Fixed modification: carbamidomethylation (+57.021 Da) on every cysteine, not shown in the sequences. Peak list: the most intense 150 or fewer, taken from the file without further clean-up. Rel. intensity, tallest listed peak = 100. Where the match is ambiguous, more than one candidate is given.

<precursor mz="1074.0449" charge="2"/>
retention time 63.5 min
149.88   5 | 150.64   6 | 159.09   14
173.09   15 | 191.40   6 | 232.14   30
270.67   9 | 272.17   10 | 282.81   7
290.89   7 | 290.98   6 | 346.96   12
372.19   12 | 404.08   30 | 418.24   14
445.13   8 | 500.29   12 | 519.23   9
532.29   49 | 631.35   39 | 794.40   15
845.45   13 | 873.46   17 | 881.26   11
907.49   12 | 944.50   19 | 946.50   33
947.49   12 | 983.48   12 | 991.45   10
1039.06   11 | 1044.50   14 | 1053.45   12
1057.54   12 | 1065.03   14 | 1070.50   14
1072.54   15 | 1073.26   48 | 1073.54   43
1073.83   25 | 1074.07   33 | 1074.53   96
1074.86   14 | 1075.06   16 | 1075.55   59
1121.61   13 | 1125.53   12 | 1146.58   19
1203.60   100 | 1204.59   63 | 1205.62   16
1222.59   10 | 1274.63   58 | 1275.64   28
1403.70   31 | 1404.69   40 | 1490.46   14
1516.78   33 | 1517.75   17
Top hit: ITWVMLEAGAETDVVNSVGR (prob. 0.99)
Modifications: none | Molecular formula: C93H151N25O31S | Monoisotopic mass: 2146.0729 Da | Error: +1.1 ppm | Bonds covered: 12 of 19 | Taxon: Homo sapiens | Residues whose order the peaks leave open: I1-V4, A10-E11, D13-V14, S17-V18, G19-R20
Interpreted peaks: y12 at 1203.60 | y12 M+1 at 1204.59 | y13 at 1274.63 | y5 at 532.29 | y6 at 631.35 | y9 at 946.50 | y15 at 1516.78 | y14 at 1403.70 | y2 at 232.14 | y13 M+1 at 1275.64 | b8 at 944.50 | y11 at 1146.58 | b7 at 873.46 | p-18^2 at 1065.03 | y4 at 418.24 | Imm-W at 159.09 | y8 at 845.45 | y10-18 at 1057.54 | b4 at 500.29 | y9 M+1 at 947.49

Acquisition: The sample was taken from Homo sapiens. These are HCD spectra.